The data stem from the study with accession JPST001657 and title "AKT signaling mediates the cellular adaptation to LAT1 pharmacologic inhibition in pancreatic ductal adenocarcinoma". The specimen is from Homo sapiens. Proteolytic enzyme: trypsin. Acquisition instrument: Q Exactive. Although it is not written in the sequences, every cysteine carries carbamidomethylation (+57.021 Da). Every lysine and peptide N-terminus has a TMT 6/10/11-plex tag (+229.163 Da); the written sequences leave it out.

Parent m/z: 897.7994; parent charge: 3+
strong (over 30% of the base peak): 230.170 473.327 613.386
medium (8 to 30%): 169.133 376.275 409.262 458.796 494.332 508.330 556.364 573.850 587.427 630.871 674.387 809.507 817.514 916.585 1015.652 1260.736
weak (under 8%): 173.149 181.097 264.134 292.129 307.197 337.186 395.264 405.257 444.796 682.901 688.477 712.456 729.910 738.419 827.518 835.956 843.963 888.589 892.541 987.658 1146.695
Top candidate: KTEVVMNSQQT[Phospho]PVGT[Phospho]PK, probability 99%
PTMs: phosphorylation on T11 and phosphorylation on T15 | Mass error: +1.5 ppm | Intensity explained: 85% | Bonds covered: 11 of 16 | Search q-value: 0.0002 | Order not shown by the fragments: Q10-T15
Assigned peaks:
230.170	cleaved tag
307.197	y4-H3PO4++
376.275	y1
405.257	y6-H3PO4++
409.262	b3++
458.796	b4++
473.327	y2
508.330	b5++
556.364	y3-H3PO4
573.850	b6++
587.427	b1
613.386	y4-H3PO4
630.871	b7++
674.387	b8++
688.477	b2
712.456	y5-H3PO4
729.910	b9-NH3++
738.419	b9++
809.507	y6-H3PO4
817.514	b3
843.963	b11-H3PO4++
888.589	a4
916.585	b4
987.658	a5
1015.652	b5
1146.695	b6
1260.736	b7